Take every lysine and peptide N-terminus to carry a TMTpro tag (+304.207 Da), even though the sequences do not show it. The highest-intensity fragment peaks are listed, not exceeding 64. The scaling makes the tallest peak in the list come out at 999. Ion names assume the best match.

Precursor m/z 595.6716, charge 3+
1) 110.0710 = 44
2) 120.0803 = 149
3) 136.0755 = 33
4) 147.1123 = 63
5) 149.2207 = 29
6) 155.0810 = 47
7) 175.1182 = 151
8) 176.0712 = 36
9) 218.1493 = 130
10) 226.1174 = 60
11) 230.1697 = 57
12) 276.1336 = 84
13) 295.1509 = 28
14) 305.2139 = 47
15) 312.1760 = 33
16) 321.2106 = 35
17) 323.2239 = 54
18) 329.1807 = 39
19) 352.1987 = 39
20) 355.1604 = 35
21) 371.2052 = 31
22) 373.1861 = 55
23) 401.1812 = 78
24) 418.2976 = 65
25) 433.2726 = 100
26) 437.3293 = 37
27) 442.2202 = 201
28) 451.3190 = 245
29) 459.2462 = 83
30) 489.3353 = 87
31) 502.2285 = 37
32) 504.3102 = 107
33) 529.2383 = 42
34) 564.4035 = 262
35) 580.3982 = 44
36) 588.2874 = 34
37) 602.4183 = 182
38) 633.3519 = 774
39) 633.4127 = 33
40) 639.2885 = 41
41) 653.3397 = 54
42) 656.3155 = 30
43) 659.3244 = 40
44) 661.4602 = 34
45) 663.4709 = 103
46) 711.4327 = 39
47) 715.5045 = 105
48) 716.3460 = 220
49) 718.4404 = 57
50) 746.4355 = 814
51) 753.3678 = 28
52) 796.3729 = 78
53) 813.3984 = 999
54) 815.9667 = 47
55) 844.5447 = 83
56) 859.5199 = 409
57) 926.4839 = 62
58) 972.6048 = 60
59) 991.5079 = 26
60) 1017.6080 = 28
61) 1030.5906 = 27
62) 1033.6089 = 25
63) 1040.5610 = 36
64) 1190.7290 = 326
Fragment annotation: immonium H = 110.0710, immonium F = 120.0803, int PG = 155.0810, y1 = 175.1182, int PGA = 226.1174, y2-17 = 295.1509, tag ion = 305.2139, y2 = 312.1760, int PGAE = 355.1604, b1 = 433.2726, y3-17 = 442.2202, y3 = 459.2462, int PGAEF = 502.2285, b2 = 504.3102, y4 = 588.2874, b3 = 633.3519, int PGAEFH = 639.2885, y5 = 659.3244, y6 = 716.3460, a4 = 718.4404, b4 = 746.4355, y7-17 = 796.3729, y7 = 813.3984, b5 = 859.5199, y8 = 926.4839, b6 = 972.6048
Best candidate: QAELLLPGAEFHR
ID confidence: 99%
Mods: only the fixed ones | Elemental formula: C75[13C]7H130N20[15N]2O22 | Theoretical neutral mass: 1783.9906 Da | Explained intensity: 63% | Backbone bonds with an ion: 12 of 12 | From protein: Tripeptidyl-peptidase 1 (Tpp1, O89023) | Taxon: Mus musculus | Neutral mass: 1783.993 Da | Order taken from the database: none

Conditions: The material is from Mus musculus. Proteolytic enzyme: trypsin. Analysis was carried out on Orbitrap Fusion Lumos.